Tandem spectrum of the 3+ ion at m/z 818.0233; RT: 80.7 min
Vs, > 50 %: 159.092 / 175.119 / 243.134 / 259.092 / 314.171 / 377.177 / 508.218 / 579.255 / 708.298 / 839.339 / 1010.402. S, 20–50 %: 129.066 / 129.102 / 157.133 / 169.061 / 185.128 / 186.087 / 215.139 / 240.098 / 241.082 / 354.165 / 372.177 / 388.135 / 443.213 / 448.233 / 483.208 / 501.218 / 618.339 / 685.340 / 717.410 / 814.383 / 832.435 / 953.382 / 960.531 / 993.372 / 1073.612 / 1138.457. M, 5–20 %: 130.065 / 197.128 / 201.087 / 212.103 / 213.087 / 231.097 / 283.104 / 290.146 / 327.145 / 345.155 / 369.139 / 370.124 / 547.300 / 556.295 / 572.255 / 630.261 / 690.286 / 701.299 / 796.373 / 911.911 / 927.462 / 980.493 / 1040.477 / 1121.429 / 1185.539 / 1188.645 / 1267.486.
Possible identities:
- IAQ(deam)LEEELEEEQGNMEAMSDR | very strong
Mods: deamidation on Q3
Chemical formula: C98H158N26O43S2
Monoisotopic mass: 2451.0418 Da
Share of listed intensity explained: 68%
Bonds covered: 16 of 20
Protein: Myosin-11 (MYH11, P35749)
Stretches of unproven order: I1-A2, L4-E5
Ion assignments: 579.26 [y5], 708.30 [y6], 1010.40 [y9], 314.17 [b3], 175.12 [y1], 243.13 [int. Q(deam)L], 839.34 [y7], 259.09 [int. EE], 508.22 [y4], 377.18 [y3], 185.13 [b2], 814.38 [b7], 241.08 [int. EE-H2O], 186.09 [int. QG], 372.18 [int. Q(deam)LE], 501.22 [int. Q(deam)LEE], 443.21 [int. AQ(deam)LE], 1138.46 [y10], 215.14 [int. Q(deam)L-CO], 685.34 [b6], 354.17 [int. Q(deam)LE-H2O], 953.38 [y8], 388.14 [int. EEE], 157.13 [a2], 993.37 [y9-NH3], 370.12 [int. EEE-H2O], 556.30 [b5], 1121.43 [y10-NH3], 201.09 [int. AQ(deam)], 927.46 [b8], 690.29 [y6-H2O], 796.37 [b7-H2O], 290.15 [y2], 231.10 [int. EE-CO]

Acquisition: The sample material stems from Homo sapiens. The sample: clinical group: histologically normal; time: adult; material: gallbladder; extract: basic reversed-phase peptide fractionation; method: basic reversed-phase fractionation, LTQ Orbitrap Elite; fraction: 15. The protease used was trypsin. The fragmentation method was HCD.